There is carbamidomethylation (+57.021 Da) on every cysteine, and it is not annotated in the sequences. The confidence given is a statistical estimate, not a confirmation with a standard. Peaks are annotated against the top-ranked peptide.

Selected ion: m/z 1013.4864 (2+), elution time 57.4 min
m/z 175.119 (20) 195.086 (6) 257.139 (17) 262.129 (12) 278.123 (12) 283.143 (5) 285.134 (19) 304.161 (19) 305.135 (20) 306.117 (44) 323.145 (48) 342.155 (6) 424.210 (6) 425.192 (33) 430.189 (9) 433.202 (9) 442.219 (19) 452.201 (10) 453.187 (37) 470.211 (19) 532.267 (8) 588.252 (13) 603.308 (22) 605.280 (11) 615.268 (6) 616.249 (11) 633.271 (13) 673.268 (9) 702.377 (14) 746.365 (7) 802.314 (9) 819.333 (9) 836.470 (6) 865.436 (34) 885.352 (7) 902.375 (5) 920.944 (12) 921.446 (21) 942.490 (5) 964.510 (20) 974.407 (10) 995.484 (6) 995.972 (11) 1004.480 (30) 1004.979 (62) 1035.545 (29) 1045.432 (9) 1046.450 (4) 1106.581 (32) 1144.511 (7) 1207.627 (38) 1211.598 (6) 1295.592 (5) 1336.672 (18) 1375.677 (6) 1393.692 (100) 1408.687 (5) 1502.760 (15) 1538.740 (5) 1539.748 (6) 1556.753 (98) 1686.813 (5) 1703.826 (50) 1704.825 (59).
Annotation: 175.12: y1 | 304.16: y2 | 433.20: y3 | 532.27: y4 | 603.31: y5 | 702.38: y6 | 865.44: y7 | 964.51: y8 | 1035.55: y9 | 1106.58: y10 | 1207.63: y11 | 1336.67: y12 | 1393.69: y13 | 1556.75: y14 | 1703.83: y15 | 920.94: y16++ | 323.15: b3 | 470.21: b4 | 633.27: b5 | 819.33: b7 | 1375.68: y13-H2O | 1538.74: y14-H2O | 305.14: b3-H2O | 306.12: b3-NH3 | 452.20: b4-H2O | 453.19: b4-NH3 | 615.27: b5-H2O | 616.25: b5-NH3 | 673.27: b6-NH3 | 802.31: b7-NH3 | 902.38: b8-H2O | 1045.43: b10-NH3 | 1144.51: b11-NH3 | 442.22: a4 | 605.28: a5 | 1004.48: precursor-H2O++ | 1004.98: precursor-NH3++ | 195.09: int(GH) | 257.14: int(HF-CO) | 285.13: int(HF) | 342.16: int(GHF) | 921.45: y16++ iso1 | 1539.75: y14-H2O iso1 | 1704.83: y15 iso1
Peptide call: QGHFYGETAAVYVAVEER
Reliability: confident, 99%
Could also be: none close
Elemental formula: C91H132N24O29 | Theoretical neutral mass: 2024.9592 Da | Error: -0.5 ppm | Matched intensity: 85% | Measured neutral mass: 2024.958 Da

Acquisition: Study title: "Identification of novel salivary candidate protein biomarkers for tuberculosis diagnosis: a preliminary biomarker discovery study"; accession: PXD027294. Organism of origin: Homo sapiens. Salivary proteins methanol/chloroform precipitated, FASP trypsin digestion, C18 desalting; nanoLC C18 (60 min 6-40% acetonitrile gradient) on Q Exactive Orbitrap, top-10 data-dependent acquisition, positive mode. Recorded for this sample: material: saliva. Digestion protease: trypsin. For these measurements the instrument was Q Exactive and fragmentation was done by HCD.